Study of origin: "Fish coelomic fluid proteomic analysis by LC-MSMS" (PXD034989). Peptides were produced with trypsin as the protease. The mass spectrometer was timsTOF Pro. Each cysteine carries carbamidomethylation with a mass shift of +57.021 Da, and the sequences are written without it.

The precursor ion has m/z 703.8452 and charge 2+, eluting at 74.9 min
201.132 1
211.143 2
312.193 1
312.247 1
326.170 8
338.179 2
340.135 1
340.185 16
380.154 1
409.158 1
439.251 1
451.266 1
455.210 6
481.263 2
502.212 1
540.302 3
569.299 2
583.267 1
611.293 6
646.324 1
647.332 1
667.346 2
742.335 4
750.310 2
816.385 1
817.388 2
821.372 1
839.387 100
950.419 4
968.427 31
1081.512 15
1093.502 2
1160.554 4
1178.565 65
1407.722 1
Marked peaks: [(338.18, "y2"), (451.27, "y3"), (611.29, "y4"), (742.34, "y5"), (839.39, "y6"), (968.43, "y7"), (1081.51, "y8"), (1178.57, "y9"), (646.32, "y10(2+)"), (326.17, "b3"), (439.25, "b4"), (950.42, "y7-18"), (1160.55, "y9-18"), (647.33, "b6-18"), (211.14, "int LP"), (340.19, "int PLE"), (502.21, "int PMCI")]
Peptide: DLPLEPMCIYR
Match confidence: strong
Other candidates: DIPLEPMCIYR [very weak]
The I/L forms fit the peaks equally well.
Mods: only the fixed ones
Formula: C62H99N15O18S2
Calculated monoisotopic mass: 1405.6734 Da
Precursor mass error: +1.7 ppm
Intensity explained: 90%
Backbone bonds with an ion: 9 of 10
Precursor neutral mass: 1405.676 Da
Residues whose order the peaks leave open: Y10-R11